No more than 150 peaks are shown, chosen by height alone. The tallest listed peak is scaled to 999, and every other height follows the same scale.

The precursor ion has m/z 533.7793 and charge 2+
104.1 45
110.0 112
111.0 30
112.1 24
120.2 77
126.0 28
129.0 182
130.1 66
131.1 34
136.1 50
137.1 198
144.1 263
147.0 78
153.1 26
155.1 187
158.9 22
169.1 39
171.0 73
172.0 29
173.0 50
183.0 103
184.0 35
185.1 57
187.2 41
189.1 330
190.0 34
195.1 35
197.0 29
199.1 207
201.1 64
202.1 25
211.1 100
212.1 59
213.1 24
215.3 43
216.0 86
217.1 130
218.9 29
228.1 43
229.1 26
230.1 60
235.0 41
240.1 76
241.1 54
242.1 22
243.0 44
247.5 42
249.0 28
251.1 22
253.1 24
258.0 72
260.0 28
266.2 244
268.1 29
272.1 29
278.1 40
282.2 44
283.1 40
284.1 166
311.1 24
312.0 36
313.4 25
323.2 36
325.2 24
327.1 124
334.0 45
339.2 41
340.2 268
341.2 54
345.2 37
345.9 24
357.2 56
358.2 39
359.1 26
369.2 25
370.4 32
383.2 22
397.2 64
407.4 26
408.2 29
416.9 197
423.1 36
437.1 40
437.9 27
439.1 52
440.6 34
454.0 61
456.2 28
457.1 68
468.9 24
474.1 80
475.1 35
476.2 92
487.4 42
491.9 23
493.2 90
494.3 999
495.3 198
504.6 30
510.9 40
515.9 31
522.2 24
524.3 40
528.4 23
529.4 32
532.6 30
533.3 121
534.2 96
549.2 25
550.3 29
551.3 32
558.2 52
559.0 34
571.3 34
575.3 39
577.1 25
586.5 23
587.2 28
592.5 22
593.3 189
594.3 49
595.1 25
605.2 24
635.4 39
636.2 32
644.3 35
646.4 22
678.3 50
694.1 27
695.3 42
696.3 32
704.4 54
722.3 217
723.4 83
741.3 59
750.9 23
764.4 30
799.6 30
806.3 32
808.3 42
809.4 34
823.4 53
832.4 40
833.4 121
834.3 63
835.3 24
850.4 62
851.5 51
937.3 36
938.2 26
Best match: DTQEVPLEK(+8) [firm]
Modified residues: a heavy SILAC label on K9
Elemental formula: C39[13C]6H75N9[15N]2O18
Calculated monoisotopic mass: 1065.5434 Da
Precursor mass error: +0.6 ppm
Share of listed intensity explained: 42%
Cleavages seen: 7 of 8
Peak labels: 155.1 (y1 +K(+8)) | 284.1 (y2 +E) | 397.2 (y3 +L) | 494.3 (y4 +P) | 593.3 (y5 +V) | 722.3 (y6 +E) | 850.4 (y7 +Q) | 217.1 (b2 +DT) | 345.2 (b3 +Q) | 474.1 (b4 +E) | 137.1 (y1-H2O) | 266.2 (y2-H2O) | 575.3 (y5-H2O) | 833.4 (y7-NH3) | 416.9 (y7-H2O 2+) | 199.1 (b2-H2O) | 327.1 (b3-H2O) | 457.1 (b4-NH3) | 189.1 (a2) | 476.2 (y4-H2O or y8 2+) | 495.3 (y4 13C) | 594.3 (y5 13C) | 723.4 (y6 13C) | 834.3 (y7-NH3 13C)

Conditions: The sample material stems from Homo sapiens. Spectra from Orbitrap Fusion. Low-resolution MS/MS; allow 0.5 m/z on fragment masses.